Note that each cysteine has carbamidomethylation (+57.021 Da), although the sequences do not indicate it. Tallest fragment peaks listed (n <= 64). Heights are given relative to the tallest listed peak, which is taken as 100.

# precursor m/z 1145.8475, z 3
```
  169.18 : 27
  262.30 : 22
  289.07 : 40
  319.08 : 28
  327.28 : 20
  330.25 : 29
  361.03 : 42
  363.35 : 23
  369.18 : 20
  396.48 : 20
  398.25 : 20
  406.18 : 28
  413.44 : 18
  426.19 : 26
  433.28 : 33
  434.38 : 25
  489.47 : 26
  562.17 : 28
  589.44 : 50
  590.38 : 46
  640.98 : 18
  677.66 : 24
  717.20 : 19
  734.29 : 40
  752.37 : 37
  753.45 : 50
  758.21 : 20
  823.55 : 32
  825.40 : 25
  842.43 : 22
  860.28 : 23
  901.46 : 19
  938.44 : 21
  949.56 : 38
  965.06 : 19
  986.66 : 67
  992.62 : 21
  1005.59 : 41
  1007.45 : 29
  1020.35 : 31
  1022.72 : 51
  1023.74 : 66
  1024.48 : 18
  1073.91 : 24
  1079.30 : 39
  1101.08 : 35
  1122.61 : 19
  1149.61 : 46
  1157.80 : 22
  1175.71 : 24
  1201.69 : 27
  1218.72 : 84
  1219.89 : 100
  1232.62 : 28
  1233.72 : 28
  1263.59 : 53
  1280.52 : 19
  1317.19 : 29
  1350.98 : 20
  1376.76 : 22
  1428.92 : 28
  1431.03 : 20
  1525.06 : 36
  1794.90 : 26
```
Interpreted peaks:
m/z 262.30: y2
m/z 330.25: b3
m/z 433.28: y4
m/z 589.44: y6
m/z 752.37: y7
m/z 823.55: y8
m/z 986.66: b9
m/z 1005.59: y11-NH3
m/z 1022.72: y11
m/z 1149.61: b10
m/z 1201.69: y13-NH3
m/z 1218.72: y13
m/z 1263.59: b11
m/z 1376.76: b12
Possible sequences: {"LSELNN[Deamidated]DAQYNLNDTSM[Oxidation]YNPVGAAAYGVNGDK": 0.35, "LSELN[Deamidated]NDAQYNLNDTSM[Oxidation]YNPVGAAAYGVNGDK": 0.30, "LSELNNDAQ[Deamidated]YNLNDTSM[Oxidation]YNPVGAAAYGVNGDK": 0.10, "LSELNNDAQYN[Deamidated]LNDTSM[Oxidation]YNPVGAAAYGVNGDK": 0.05}
The peaks do not settle the modification site.
Protein match: Uncharacterized protein DR_1314 (DR_1314, Q9RUR8) | Location: 9-40

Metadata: Digestion was done with trypsin. The technique used to fragment the peptides was HCD. Low-resolution MS/MS; allow 0.5 m/z on fragment masses.